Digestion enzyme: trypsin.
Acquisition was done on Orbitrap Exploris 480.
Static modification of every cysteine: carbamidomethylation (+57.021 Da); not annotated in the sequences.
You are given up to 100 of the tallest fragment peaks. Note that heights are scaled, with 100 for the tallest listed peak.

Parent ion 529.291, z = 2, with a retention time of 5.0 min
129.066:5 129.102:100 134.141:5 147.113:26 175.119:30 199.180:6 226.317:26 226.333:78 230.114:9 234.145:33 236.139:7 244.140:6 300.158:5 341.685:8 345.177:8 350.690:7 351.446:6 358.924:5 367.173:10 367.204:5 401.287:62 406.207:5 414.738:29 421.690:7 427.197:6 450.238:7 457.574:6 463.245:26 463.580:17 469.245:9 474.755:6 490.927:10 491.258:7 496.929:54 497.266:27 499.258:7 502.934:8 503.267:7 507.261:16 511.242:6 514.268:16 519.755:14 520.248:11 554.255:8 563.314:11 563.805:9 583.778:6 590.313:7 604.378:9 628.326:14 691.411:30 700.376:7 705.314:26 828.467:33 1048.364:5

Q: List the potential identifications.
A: TQHSTLSRK
Probability correct: 0.95

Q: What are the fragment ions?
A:
| m/z | ion |
|---|---|
| 129.102 | y1-H2O |
| 147.113 | y1 |
| 230.114 | b2 |
| 367.173 | b3 |
| 414.738 | y7++ |
| 604.378 | y5 |
| 691.411 | y6 |
| 828.467 | y7 |

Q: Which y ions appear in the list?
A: y1, y5, y6 and y7.

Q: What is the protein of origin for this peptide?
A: Syntaxin-1A (Stx1a, P32851), residues 118 to 126; number of other genes with the same peptide: 1.

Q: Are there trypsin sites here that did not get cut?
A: No cut occurred after R8, so the count is 1.

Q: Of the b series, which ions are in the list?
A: b2 and b3.